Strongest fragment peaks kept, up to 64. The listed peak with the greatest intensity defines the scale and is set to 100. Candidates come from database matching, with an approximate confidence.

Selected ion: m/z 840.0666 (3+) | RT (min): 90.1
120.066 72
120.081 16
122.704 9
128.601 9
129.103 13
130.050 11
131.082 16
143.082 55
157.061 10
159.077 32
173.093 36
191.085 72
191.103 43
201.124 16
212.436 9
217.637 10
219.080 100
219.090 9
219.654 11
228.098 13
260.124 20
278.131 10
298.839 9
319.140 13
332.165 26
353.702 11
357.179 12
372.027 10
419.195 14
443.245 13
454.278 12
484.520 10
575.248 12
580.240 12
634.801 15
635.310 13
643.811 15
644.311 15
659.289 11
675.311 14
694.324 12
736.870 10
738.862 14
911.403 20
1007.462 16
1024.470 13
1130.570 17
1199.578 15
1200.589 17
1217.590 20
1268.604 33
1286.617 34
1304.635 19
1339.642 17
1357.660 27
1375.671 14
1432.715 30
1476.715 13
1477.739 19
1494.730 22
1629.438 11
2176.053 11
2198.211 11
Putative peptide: SMISSSFNGLPLSRPNYGSTGSSAT
Probability: 0.90
Modified residues: none
Elemental formula: C106H168N30O39S
Monoisotopic mass: 2517.1806 Da
Precursor mass error: -1.0 ppm
Bond coverage: 9 of 24
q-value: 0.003
Neutral mass: 2517.178 Da
Specificity: one end was not made by the enzyme
Order not fixed by the main ion series: S1-M2, S5-G9, P11-R14, P15-S22
Peak labels:
120.066 72 y1+
120.081 16 F immonium
122.704 9 unknown
128.601 9 unknown
129.103 13 unknown
130.050 11 unknown
131.082 16 int TG-CO
143.082 55 unknown
157.061 10 unknown
159.077 32 int TG
173.093 36 y2-H2O+
191.085 72 a2+
191.103 43 y2+
201.124 16 int IS
212.436 9 unknown
217.637 10 unknown
219.080 100 b2+
219.090 9 unknown
219.654 11 unknown
228.098 13 unknown
260.124 20 y3-H2O+
278.131 10 y3+
298.839 9 unknown
319.140 13 int FNG
332.165 26 b3+
353.702 11 unknown
357.179 12 unknown
372.027 10 unknown
419.195 14 b4+
443.245 13 unknown
454.278 12 int PLSR
484.520 10 unknown
575.248 12 b6-H2O+
580.240 12 unknown
634.801 15 unknown
635.310 13 unknown
643.811 15 unknown
644.311 15 unknown
659.289 11 unknown
675.311 14 unknown
694.324 12 unknown
736.870 10 unknown
738.862 14 y15-H2O++
911.403 20 b9+
1007.462 16 b10-NH3+
1024.470 13 b10+
1130.570 17 unknown
1199.578 15 unknown
1200.589 17 unknown
1217.590 20 b12-NH3+
1268.604 33 unknown
1286.617 34 unknown
1304.635 19 b13-NH3+
1339.642 17 unknown
1357.660 27 unknown
1375.671 14 unknown
1432.715 30 unknown
1476.715 13 y15-H2O+
1477.739 19 b14+
1494.730 22 y15+
1629.438 11 unknown
2176.053 11 unknown
2198.211 11 unknown

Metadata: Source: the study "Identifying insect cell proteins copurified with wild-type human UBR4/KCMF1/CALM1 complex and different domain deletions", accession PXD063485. The analysed material came from Trichoplusia ni. Enzyme: Asp-N. The fragmentation method was HCD, and the measurements were made on Orbitrap Exploris 480.